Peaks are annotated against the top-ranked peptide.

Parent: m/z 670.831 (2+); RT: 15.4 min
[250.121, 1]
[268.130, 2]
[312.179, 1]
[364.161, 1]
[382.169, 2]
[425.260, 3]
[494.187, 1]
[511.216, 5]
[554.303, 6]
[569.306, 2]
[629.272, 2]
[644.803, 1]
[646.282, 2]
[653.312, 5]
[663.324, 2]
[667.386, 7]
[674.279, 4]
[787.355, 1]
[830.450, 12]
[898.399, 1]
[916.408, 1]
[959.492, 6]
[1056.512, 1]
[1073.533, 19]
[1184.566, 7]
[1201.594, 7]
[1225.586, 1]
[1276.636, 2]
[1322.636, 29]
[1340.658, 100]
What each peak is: 250.121 b2-18 | 268.130 b2 | 312.179 y2 | 364.161 b3-18 | 382.169 b3 | 425.260 y3 | 494.187 b4-17 | 511.216 b4 | 554.303 y4 | 646.282 a5 | 667.386 y5 | 674.279 b5 | 787.355 b6 | 830.450 y6 | 898.399 b7-18 | 916.408 b7 | 959.492 y7 | 1056.512 y8-17 | 1073.533 y8 | 1184.566 y9-17 | 1201.594 y9 | 1340.658 prec
Top hit: (+42.01)-PQNEYIELHR
How sure: 0.99
Molecular formula: C59H89N17O19 | Calculated mass: 1339.6521 Da | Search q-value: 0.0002 | From protein: Ribosome biogenesis protein NSA2 homolog (NSA2, O95478) | Position in protein: 2-11 | Observed mass: 1339.647 Da | Order not shown by the fragments: H9-R10

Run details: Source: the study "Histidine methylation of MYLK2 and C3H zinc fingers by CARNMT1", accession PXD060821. The study's record names Caenorhabditis elegans and Homo sapiens. Recorded for this sample: strain: Flp-In T-REx 293 (HEK293-derived). The sample was digested using trypsin. Mass spectrometer used: timsTOF Pro.